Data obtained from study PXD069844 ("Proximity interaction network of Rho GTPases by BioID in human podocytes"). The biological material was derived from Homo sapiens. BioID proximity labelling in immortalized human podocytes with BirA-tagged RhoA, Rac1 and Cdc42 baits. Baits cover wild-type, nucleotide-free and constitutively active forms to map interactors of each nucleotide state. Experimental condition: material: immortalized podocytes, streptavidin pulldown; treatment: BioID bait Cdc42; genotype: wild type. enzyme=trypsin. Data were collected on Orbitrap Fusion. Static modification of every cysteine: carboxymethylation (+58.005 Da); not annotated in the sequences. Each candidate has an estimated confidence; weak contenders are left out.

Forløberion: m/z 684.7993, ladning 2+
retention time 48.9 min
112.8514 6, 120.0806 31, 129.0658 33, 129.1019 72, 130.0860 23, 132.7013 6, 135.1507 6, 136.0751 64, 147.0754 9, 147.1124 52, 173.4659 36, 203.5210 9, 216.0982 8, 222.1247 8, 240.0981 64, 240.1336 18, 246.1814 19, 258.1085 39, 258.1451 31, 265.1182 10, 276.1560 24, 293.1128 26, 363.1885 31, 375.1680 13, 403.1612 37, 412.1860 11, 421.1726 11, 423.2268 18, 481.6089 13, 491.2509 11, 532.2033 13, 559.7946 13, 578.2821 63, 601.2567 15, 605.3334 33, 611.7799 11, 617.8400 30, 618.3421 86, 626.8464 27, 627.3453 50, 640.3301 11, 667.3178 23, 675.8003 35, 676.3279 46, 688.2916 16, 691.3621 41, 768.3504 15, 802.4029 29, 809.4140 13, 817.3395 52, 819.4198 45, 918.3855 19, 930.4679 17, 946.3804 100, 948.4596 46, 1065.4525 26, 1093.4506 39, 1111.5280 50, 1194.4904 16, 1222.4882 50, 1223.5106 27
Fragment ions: imm(F) = 120.0806; y1-H2O = 129.1019; y1-NH3 = 130.0860; y1 = 147.1124; y2-H2O = 258.1451; y2 = 276.1560; y3 = 423.2268; b5 = 601.2567; parent-H2O²⁺ = 675.8003; b6 = 688.2916; y6 = 768.3504; b7 = 817.3395; a8 = 918.3855; b8 = 946.3804; a9 = 1065.4525; b9 = 1093.4506; y10-H2O = 1194.4904; b10 = 1222.4882
Sequences that fit:
* RGET(fo)ESEEFEK, very weak, 30%
* (fo)-RGETESEEFEK, very weak, 15%
Positional isomers that this scan does not fully resolve.
Measured neutral mass: 1367.584 Da